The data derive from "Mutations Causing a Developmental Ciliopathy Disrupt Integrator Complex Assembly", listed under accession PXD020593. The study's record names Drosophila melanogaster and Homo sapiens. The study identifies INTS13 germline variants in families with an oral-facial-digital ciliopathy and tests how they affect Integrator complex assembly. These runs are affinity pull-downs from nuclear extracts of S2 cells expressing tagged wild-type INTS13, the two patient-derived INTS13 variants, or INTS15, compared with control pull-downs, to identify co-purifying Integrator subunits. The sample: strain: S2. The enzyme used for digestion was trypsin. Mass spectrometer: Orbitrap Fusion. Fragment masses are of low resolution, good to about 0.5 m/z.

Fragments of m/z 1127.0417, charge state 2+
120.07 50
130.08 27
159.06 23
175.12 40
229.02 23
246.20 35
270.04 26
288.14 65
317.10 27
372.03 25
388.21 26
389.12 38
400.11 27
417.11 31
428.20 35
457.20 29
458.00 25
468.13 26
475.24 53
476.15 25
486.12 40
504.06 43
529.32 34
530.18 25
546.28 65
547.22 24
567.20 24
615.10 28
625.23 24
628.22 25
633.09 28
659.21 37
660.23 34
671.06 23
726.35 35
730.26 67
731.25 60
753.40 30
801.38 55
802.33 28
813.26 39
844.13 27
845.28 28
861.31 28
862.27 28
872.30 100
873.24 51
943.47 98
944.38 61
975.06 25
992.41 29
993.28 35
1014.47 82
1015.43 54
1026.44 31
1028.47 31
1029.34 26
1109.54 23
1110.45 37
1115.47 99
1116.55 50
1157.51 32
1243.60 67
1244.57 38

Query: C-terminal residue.
Lysine (K).

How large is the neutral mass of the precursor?
A neutral mass of 2252.069 Da follows from (m/z − 1.00728) × 2.

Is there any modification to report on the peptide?
No modifications to list.

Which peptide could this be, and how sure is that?
EGTFSENNMQTAAAAALASAAVK
Probability correct: 99%

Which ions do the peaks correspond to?
120.07 -> imm(F); 130.08 -> y1-NH3+; 159.06 -> a2+; 229.02 -> y2-NH3+; 246.20 -> y2+; 270.04 -> b3-H2O+; 288.14 -> b3+; 317.10 -> y3+; 388.21 -> y4+; 417.11 -> b4-H2O+; 457.20 -> y5-H2O+; 475.24 -> y5+; 504.06 -> b5-H2O+; 546.28 -> y6+; 547.22 -> y6+ isotope; 633.09 -> b6-H2O+; 659.21 -> y7+; 730.26 -> y8+; 801.38 -> y9+; 802.33 -> y9+ isotope; 861.31 -> b8-H2O+; 872.30 -> y10+; 873.24 -> y10+ isotope; 943.47 -> y11+; 944.38 -> y11+ isotope; 992.41 -> b9-H2O+; 993.28 -> b9-NH3+; 1014.47 -> y12+; 1015.43 -> y12+ isotope; 1115.47 -> y13+; 1116.55 -> y13+ isotope; 1243.60 -> y14+; 1244.57 -> y14+ isotope